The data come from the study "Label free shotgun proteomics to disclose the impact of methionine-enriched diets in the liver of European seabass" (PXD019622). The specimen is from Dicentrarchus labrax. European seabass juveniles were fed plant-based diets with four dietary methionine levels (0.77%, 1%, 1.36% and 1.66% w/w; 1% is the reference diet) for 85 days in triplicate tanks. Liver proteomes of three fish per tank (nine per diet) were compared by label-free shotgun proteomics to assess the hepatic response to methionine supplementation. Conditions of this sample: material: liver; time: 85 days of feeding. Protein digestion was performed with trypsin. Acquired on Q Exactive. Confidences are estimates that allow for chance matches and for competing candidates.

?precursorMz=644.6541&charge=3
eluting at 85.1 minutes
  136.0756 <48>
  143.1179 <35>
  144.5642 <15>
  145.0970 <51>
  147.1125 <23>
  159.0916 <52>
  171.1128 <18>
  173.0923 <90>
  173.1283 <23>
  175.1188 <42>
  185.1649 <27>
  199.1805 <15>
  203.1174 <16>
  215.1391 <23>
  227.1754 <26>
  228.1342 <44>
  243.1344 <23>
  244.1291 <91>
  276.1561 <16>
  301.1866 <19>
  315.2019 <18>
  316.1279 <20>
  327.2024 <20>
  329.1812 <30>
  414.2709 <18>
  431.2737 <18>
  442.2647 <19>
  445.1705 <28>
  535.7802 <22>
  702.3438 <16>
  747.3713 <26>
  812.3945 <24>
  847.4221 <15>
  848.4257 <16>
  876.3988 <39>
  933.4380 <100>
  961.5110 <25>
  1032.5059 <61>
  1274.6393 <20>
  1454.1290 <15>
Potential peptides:
1. TAAVWEEIVGESNDKQR (very high)
Mods: none
Theoretical neutral mass: 1930.9385 Da
Backbone bonds with an ion: 9 of 16
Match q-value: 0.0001
Protein match: SEH1 like nucleoporin (seh1l, A0A8C4EG33)
Location: 108-124
Neutral mass: 1930.940 Da
Peak labels: internal-AV-CO at 143.1179 | a2 at 145.0970 | immonium W at 159.0916 | internal-AV at 171.1128 | b2 at 173.0923 | y1 at 175.1188 | internal-EI-CO at 215.1391 | internal-EI at 243.1344 | b3 at 244.1291 | internal-WE at 316.1279 | y3 at 431.2737 | internal-WEE at 445.1705 | y12²⁺ at 702.3438 | y6 at 747.3713 | y8 at 933.4380 | y9 at 1032.5059 | y11 at 1274.6393